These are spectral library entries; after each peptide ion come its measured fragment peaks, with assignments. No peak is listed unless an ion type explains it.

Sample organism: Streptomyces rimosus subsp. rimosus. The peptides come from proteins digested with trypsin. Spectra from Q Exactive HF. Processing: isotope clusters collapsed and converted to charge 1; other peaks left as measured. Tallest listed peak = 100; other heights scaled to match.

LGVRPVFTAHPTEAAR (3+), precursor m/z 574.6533
(120.081,4) [Imm-F]
(158.093,2) [y1-NH3]
(171.113,3) [b2]
(175.119,14) [y1]
(181.111,2) [internal AH-CO]
(199.108,3) [internal PT]
(209.105,2) [internal AH]
(235.121,2) [internal HP]
(317.192,4) [y3]
(328.153,1) [internal PTE]
(385.237,2) [b7²⁺]
(399.188,1) [internal PTEA]
(426.284,3) [b4]
(446.237,5) [y4]
(529.277,1) [y5-H2O]
(539.811,2) [b10²⁺]
(547.284,12) [y5]
(600.313,1) [y11²⁺]
(622.402,2) [b6]
(626.327,3) [y6-H2O]
(627.317,4) [y6-NH3]
(644.337,100) [y6]
(741.480,1) [a7]
(763.388,3) [y7-H2O]
(769.473,4) [b7]
(781.396,11) [y7]
(842.525,2) [a8]
(852.518,3) [b8-H2O]
(870.523,10) [b8]
(913.563,25) [a9]
(923.551,1) [b9-H2O]
(941.557,49) [b9]
(1050.620,6) [a10]
(1078.616,10) [b10]
(1296.666,1) [y12]
(1435.741,1) [y13-NH3]
(1608.859,1) [y15]
(1721.950,19) [precursor]
Probability: 99%

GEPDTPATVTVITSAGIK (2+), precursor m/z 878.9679
(129.103,13) [y1-H2O]
(130.086,4) [y1-NH3]
(147.113,6) [y1]
(159.076,5) [a2]
(169.098,6) [internal PA]
(185.093,4) [internal PD-CO]
(187.145,5) [internal IT-CO]
(213.088,35) [internal PD]
(215.139,4) [internal IT]
(217.082,5) [internal DT]
(252.135,6) [internal TPA-H2O]
(270.144,7) [internal TPA]
(296.126,6) [internal PDT-H2O]
(314.135,48) [internal PDT]
(317.220,5) [y3]
(472.206,4) [a5]
(475.290,5) [y5]
(500.201,11) [b5]
(576.337,12) [y6]
(620.376,4) [y13-H2O²⁺]
(689.422,16) [y7]
(788.494,9) [y8]
(889.538,34) [y9]
(988.607,11) [y10]
(1089.657,21) [y11]
(1160.689,7) [y12]
(1257.745,100) [y13]
(1340.783,13) [y14-H2O]
(1358.791,13) [y14]
(1473.818,5) [y15]
(1552.862,11) [y16-H2O]
(1570.876,10) [y16]
Probability: 99%

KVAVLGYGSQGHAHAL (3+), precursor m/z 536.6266
(132.103,16) [y1]
(136.076,100) [Imm-Y]
(203.140,17) [y2]
(211.145,15) [b2-NH3]
(282.181,10) [b3-NH3]
(340.199,22) [y3]
(341.222,12) [internal AVLG]
(398.279,14) [b4]
(411.238,14) [y4]
(511.368,10) [b5]
(520.751,11) [y10²⁺]
(568.384,42) [b6]
(605.316,53) [y6]
(605.803,18) [y12²⁺]
(716.352,12) [y7-NH3]
(788.466,12) [b8]
(820.406,11) [y8]
(860.414,80) [y9-NH3]
(877.432,70) [y9]
(1040.499,17) [y10]
(1079.517,14) [y11-H2O]
(1097.518,83) [y11]
(1192.598,9) [y12-H2O]
(1210.603,13) [y12]
Probability: 99%

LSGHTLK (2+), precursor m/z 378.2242
(60.045,1) [Imm-S]
(74.061,3) [Imm-T]
(84.082,11) [Imm-K-NH3]
(86.097,100) [Imm-L/I]
(110.072,15) [Imm-H]
(129.103,12) [y1-H2O]
(130.087,6) [y1-NH3]
(147.113,8) [y1]
(173.129,13) [a2]
(183.113,1) [b2-H2O]
(195.088,3) [internal GH]
(201.124,4) [b2]
(221.103,1) [internal HT-H2O]
(239.113,2) [internal HT]
(260.197,1) [y2]
(278.125,2) [internal GHT-H2O]
(278.168,1) [y5²⁺]
(282.119,3) [internal SGH]
(296.137,3) [internal GHT]
(361.246,4) [y3]
(383.169,7) [internal SGHT]
(478.243,6) [b5-H2O]
(480.295,1) [y4-H2O]
(496.253,4) [b5]
(498.302,2) [y4]
(537.313,2) [y5-H2O]
(555.325,8) [y5]
(624.346,5) [y6-H2O]
(642.358,27) [y6]
Probability: 99%